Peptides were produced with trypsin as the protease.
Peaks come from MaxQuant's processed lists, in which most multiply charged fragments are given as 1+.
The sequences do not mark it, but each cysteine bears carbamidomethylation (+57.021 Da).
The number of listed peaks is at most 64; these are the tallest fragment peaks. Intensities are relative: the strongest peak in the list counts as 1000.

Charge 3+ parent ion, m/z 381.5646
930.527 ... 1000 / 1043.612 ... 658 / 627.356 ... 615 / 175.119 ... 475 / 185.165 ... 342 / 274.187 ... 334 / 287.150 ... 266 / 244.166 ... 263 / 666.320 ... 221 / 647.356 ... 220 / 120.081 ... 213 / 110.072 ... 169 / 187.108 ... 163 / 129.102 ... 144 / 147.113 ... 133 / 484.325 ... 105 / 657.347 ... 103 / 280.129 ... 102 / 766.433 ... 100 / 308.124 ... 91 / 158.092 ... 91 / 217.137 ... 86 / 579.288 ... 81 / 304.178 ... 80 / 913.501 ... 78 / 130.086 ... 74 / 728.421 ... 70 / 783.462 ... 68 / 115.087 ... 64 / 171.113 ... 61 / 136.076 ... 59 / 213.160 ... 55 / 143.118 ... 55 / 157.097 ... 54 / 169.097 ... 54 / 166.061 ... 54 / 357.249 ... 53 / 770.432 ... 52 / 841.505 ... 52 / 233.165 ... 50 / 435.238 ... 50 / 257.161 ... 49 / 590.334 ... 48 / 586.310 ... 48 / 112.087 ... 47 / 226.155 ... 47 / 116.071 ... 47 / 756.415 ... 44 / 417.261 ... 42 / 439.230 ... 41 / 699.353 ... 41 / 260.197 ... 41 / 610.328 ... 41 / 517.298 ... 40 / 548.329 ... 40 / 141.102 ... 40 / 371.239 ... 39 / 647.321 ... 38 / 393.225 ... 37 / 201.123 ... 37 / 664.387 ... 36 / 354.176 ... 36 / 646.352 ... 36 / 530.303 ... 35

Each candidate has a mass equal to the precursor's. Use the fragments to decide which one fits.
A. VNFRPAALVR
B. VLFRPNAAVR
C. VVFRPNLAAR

B, i.e. VLFRPNAAVR. Matched fragment ions of the b and y series: 5 for A, 8 for B and 2 for C.

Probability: 0.99
Marked peaks:
mz,ion
112.087,Imm-R-NH3
120.081,Imm-F
143.118,internal AV-CO
158.092,y1-NH3
171.113,internal AV
175.119,y1
185.165,a2
213.160,b2
257.161,y2-NH3
274.187,y2
304.178,internal FR
354.176,internal PNAA
417.261,internal LFR
530.303,y5
610.328,y6-NH3
627.356,y6
766.433,y7-NH3
783.462,y7
913.501,y8-NH3
930.527,y8
1043.612,y9